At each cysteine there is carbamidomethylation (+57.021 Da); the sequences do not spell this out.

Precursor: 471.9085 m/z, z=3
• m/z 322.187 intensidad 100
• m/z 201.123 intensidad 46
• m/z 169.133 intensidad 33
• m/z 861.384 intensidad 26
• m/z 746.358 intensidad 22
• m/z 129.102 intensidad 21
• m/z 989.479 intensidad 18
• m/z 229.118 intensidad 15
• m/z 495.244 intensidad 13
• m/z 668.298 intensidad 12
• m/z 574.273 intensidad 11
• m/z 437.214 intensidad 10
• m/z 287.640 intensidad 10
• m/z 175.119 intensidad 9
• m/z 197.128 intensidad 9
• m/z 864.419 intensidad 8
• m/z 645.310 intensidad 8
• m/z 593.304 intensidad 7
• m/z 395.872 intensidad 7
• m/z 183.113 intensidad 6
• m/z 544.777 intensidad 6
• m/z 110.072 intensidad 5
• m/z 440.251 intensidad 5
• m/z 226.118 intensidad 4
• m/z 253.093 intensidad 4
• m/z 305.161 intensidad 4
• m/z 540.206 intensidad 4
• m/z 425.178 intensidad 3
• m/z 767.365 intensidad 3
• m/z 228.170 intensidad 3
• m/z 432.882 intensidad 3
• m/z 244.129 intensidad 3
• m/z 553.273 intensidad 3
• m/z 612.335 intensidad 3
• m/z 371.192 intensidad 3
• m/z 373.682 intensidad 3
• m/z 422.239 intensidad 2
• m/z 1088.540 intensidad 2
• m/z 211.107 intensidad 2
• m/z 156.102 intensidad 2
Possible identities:
1. VQ[Deamidated]PVKDTAHDFR (99%)
Theoretical neutral mass: 1412.7048 Da
Error: -0.8 ppm
Backbone bonds with an ion: 10 of 11
Source protein: E3 ubiquitin-protein ligase TRIM35 (TRIM35, Q9UPQ4)
Protein positions: 134-145
Taxon: Homo sapiens
Ion assignments:
175.12  y1
322.19  y2
437.21  y3
574.27  y4
287.64  y4^2
645.31  y5
746.36  y6
373.68  y6^2
861.38  y7
989.48  y8
495.24  y8^2
1088.54  y9
544.78  y9^2
593.30  y10^2
395.87  y10^3
229.12  b2
305.16  y2-NH3
211.11  b2-H2O
201.12  a2
169.13  int(PV-CO)
197.13  int(PV)
228.17  int(VK)
244.13  int(KD)
253.09  int(HD)
425.18  int(DTAH)
440.25  int(PVKD)
612.34  int(PVKDTA)
110.07  H immonium

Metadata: The sample under study is from Homo sapiens. Peptides were generated by digestion with trypsin. Fragmentation type: HCD.